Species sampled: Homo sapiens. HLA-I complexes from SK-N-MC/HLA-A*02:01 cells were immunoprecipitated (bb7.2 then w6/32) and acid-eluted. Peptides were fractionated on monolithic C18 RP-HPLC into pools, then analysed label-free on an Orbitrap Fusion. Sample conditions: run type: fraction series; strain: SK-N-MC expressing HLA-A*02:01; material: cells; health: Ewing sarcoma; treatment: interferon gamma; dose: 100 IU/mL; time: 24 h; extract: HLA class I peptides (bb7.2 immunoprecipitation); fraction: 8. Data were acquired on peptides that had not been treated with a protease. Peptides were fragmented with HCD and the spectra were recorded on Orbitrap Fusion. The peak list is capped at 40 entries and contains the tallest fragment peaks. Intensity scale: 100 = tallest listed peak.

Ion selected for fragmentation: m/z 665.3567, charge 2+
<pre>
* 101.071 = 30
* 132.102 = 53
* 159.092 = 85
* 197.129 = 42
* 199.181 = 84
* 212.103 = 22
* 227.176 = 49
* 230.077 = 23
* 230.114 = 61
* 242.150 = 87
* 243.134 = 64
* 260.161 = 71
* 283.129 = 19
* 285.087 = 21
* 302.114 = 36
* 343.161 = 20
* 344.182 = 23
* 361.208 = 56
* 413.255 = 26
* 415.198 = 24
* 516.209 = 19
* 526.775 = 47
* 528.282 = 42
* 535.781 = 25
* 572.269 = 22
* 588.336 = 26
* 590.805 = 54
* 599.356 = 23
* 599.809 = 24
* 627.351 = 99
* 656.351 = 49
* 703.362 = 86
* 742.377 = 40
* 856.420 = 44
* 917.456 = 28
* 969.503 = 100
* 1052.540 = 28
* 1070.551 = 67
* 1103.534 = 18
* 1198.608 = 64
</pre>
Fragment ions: {"imm. Q": 101.071, "y1": 132.102, "imm. W": 159.092, "a2": 199.181, "internal-TQ-H2O": 212.103, "b2": 227.176, "internal-DGG": 230.077, "internal-TQ": 230.114, "y2-H2O": 242.150, "y2-NH3": 243.134, "y2": 260.161, "internal-WD": 302.114, "internal-DGGL": 343.161, "y3-NH3": 344.182, "y3": 361.208, "b3": 413.255, "internal-LWD": 415.198, "internal-WDVD": 516.209, "b4": 528.282, "y6": 588.336, "a5": 599.356, "b5": 627.351, "precursor-H2O++": 656.351, "y7": 703.362, "b6": 742.377, "b8": 856.420, "y9": 917.456, "b9": 969.503, "b10-H2O": 1052.540, "b10": 1070.551, "y10": 1103.534, "b11": 1198.608}
Top candidate: LLWDVDGGLTQI - 99%
Chemical formula: C61H96N14O19
Theoretical neutral mass: 1328.6976 Da
Mass error: +0.9 ppm
Backbone bonds with an ion: 9 of 11
From protein: 26S proteasome non-ATPase regulatory subunit 2 (PSMD2, Q13200)
Position in protein: 418-429